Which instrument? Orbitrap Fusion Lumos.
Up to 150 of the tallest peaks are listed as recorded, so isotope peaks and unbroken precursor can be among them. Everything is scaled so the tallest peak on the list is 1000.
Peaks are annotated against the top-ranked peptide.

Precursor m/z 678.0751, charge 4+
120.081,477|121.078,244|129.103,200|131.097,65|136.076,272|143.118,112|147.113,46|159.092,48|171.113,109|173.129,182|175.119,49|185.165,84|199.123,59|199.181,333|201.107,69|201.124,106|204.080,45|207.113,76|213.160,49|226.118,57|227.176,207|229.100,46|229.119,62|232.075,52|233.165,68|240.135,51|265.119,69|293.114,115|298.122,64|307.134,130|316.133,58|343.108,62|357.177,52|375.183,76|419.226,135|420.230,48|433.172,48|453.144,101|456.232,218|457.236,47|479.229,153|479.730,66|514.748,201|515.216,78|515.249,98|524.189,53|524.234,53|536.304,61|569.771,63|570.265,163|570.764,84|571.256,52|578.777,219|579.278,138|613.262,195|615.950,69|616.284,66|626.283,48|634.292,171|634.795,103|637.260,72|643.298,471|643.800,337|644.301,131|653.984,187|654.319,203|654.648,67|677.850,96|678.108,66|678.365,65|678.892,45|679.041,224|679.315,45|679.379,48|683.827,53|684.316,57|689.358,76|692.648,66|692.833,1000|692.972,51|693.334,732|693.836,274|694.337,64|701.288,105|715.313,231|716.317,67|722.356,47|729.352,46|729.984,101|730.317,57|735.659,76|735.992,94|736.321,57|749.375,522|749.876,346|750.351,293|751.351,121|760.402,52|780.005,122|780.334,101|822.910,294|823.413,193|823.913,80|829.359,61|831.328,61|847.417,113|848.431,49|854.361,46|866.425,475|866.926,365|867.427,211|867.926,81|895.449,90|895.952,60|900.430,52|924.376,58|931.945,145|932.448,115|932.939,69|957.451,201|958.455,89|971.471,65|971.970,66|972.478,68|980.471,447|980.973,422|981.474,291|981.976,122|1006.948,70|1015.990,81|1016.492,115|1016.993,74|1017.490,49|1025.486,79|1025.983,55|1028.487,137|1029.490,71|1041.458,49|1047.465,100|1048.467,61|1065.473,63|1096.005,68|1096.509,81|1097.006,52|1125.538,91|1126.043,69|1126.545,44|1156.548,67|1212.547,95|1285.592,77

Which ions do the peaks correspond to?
{"175.119": "y1", "456.232": "y4", "571.256": "y5", "715.313": "y7", "900.430": "y9", "957.451": "y10", "479.229": "y10²⁺", "1028.487": "y11", "514.748": "y11²⁺", "1156.548": "y12", "578.777": "y12²⁺", "1285.592": "y13", "643.298": "y13²⁺", "692.833": "y14²⁺", "749.375": "y15²⁺", "822.910": "y16²⁺", "866.425": "y17²⁺", "931.945": "y18²⁺", "980.471": "y19²⁺", "653.984": "y19³⁺", "1015.990": "y20²⁺", "1096.005": "y21²⁺", "227.176": "b2", "750.351": "b6", "1065.473": "b9", "1212.547": "b10", "569.771": "y12-H2O²⁺", "570.265": "y12-NH3²⁺", "634.292": "y13-H2O²⁺", "683.827": "y14-H2O²⁺", "684.316": "y14-NH3²⁺", "971.471": "y19-H2O²⁺", "1047.465": "b9-H2O", "199.181": "a2", "722.356": "a6", "185.165": "IV-CO internal", "201.107": "PM-CO internal", "201.124": "VE-CO internal", "204.080": "C(cam)A-CO internal", "213.160": "IV internal", "229.100": "PM internal", "229.119": "VE internal", "232.075": "C(cam)A internal", "265.119": "YE-CO internal", "293.114": "YE internal", "298.122": "PMS-H2O internal", "316.133": "PMS internal", "357.177": "VEQ internal", "453.144": "YEC(cam) internal", "524.189": "YEC(cam)A internal", "120.081": "imm(F)", "136.076": "imm(Y)", "457.236": "y4+i", "479.730": "y10²⁺+i", "515.249": "y11²⁺+i", "570.764": "y12-NH3²⁺+i", "579.278": "y12²⁺+i", "634.795": "y13-H2O²⁺+i", "643.800": "y13²⁺+i", "644.301": "y13²⁺+2i", "654.319": "y19³⁺+i", "654.648": "y19³⁺+2i", "693.334": "y14²⁺+i", "693.836": "y14²⁺+2i", "694.337": "y14²⁺+3i", "716.317": "y7+i", "749.876": "y15²⁺+i", "751.351": "b6+i", "823.413": "y16²⁺+i", "823.913": "y16²⁺+2i", "866.926": "y17²⁺+i", "867.427": "y17²⁺+2i", "867.926": "y17²⁺+3i", "932.448": "y18²⁺+i", "932.939": "y18²⁺+2i", "958.455": "y10+i", "971.970": "y19-H2O²⁺+i", "972.478": "y19-H2O²⁺+2i", "980.973": "y19²⁺+i", "981.474": "y19²⁺+2i", "981.976": "y19²⁺+3i", "1016.492": "y20²⁺+i", "1016.993": "y20²⁺+2i", "1017.490": "y20²⁺+3i", "1029.490": "y11+i", "1048.467": "b9-H2O+i", "1096.509": "y21²⁺+i", "1097.006": "y21²⁺+2i"}

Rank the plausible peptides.
LLYEC(cam)APMSFIVEQAGGKGSDGHSR
Probability: 0.99

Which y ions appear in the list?
y1, y4, y5, y7, y9, y10, y11, y12, y13, y14, y15, y16, y17, y18, y19, y20 and y21.